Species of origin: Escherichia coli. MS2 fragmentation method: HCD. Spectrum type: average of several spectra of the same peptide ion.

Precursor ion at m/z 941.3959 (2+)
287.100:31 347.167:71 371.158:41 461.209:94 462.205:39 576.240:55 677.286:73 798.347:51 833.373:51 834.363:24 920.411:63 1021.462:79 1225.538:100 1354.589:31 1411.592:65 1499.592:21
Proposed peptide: N(+0.98)GNPSGEGFTSGVTNN(+0.98)GRD
Match confidence: 45%
Not ruled out: NGN(+0.98)PSGEGFTSGVTNN(+0.98)GRD (prob. 30%); N(+0.98)GNPSGEGFTSGVTN(+0.98)NGRD (prob. 15%); NGN(+0.98)PSGEGFTSGVTN(+0.98)NGRD (prob. 10%)
The fragments leave the site open.
From protein: Outer membrane porin C (ompC, P06996); Position in protein: 174-192
Identified fragments for the first candidate: 287.100: b3 | 347.167: y3 | 371.158: internal PSGE | 462.205: y4 | 576.240: y5 | 677.286: y6 | 798.347: y16^2 | 833.373: y8 | 834.363: y8 M+1 | 920.411: y9 | 1021.462: y10 | 1225.538: y12 | 1354.589: y13 | 1411.592: y14